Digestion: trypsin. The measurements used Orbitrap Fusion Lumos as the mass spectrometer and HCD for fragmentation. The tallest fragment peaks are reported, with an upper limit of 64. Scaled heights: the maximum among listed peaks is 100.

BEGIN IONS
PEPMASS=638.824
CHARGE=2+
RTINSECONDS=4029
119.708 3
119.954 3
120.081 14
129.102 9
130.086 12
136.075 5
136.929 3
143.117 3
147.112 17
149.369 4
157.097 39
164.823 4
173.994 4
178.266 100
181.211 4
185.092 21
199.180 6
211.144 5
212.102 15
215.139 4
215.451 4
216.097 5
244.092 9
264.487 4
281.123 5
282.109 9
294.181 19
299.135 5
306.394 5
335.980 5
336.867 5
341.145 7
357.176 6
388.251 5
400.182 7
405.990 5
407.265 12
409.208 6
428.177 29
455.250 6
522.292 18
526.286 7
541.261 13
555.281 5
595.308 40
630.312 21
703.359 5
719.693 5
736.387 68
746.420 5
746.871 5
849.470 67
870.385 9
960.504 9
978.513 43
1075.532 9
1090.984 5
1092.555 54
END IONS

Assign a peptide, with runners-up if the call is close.
SPNELVDDLFK
Match confidence: 99%

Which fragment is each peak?
* 147.112 = y1
* 294.181 = y2
* 407.265 = y3
* 522.292 = y4
* 736.387 = y6
* 849.470 = y7
* 978.513 = y8
* 1092.555 = y9
* 595.308 = y10(2+)
* 185.092 = b2
* 299.135 = b3
* 428.177 = b4
* 541.261 = b5
* 870.385 = b8
* 129.102 = y1-H2O
* 130.086 = y1-NH3
* 960.504 = y8-H2O
* 1075.532 = y9-NH3
* 281.123 = b3-H2O
* 282.109 = b3-NH3
* 157.097 = a2
* 400.182 = a4
* 630.312 = parent-NH3(2+)
* 212.102 = PN internal
* 216.097 = NE-CO internal
* 244.092 = NE internal
* 341.145 = PNE internal
* 357.176 = NEL internal
* 120.081 = immonium F